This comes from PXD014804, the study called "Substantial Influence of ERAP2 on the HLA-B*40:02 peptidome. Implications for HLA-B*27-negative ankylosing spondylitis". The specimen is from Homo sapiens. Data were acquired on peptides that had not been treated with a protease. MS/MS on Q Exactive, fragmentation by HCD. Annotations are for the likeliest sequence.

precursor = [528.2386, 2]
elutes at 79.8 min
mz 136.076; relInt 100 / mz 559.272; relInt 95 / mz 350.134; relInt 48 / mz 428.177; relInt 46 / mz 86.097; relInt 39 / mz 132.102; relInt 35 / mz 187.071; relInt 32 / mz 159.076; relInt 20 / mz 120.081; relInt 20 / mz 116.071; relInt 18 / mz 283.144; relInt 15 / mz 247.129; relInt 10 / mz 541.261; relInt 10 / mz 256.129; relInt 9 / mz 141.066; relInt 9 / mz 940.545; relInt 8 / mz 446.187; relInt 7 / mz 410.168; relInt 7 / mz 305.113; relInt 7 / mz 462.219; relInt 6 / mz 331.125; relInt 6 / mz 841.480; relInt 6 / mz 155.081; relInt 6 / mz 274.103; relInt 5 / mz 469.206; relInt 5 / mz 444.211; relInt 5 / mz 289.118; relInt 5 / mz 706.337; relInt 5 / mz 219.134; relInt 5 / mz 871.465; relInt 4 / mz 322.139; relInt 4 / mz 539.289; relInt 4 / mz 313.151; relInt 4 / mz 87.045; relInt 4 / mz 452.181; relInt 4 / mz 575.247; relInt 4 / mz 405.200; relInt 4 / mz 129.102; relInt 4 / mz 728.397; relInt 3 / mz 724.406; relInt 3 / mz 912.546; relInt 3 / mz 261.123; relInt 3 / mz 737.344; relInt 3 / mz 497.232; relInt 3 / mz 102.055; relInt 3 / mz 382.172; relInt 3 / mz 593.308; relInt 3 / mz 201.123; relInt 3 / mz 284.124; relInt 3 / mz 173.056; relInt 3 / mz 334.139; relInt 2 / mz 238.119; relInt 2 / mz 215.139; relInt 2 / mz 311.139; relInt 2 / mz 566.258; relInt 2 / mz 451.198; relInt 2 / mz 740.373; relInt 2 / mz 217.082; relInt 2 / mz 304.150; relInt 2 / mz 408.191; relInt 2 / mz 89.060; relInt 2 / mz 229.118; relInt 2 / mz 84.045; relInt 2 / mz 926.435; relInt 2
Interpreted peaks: [(132.102, "y1"), (247.129, "y2"), (304.150, "y3"), (405.200, "y4"), (462.219, "y5"), (559.272, "y6"), (706.337, "y7"), (187.071, "b2"), (350.134, "b3"), (229.118, "y2-H2O"), (444.211, "y5-H2O"), (541.261, "y6-H2O"), (159.076, "a2"), (322.139, "a3"), (155.081, "PG internal"), (173.056, "GD internal"), (238.119, "PGT-H2O internal"), (256.129, "PGT internal"), (274.103, "TGD internal"), (283.144, "YF-CO internal"), (311.139, "YF internal"), (313.151, "PGTG internal"), (331.125, "GTGD internal"), (408.191, "YFP internal"), (428.177, "PGTGD internal"), (84.045, "immonium E-H2O"), (86.097, "immonium L/I"), (102.055, "immonium E"), (120.081, "immonium F"), (136.076, "immonium Y")]
Best candidate: GEYFPGTGDL
Assignment confidence: 99%
Other candidates: nothing close
Modified residues: none | Formula: C48H66N10O17 | Neutral mass: 1054.463 Da | Order not shown by the fragments: G1-E2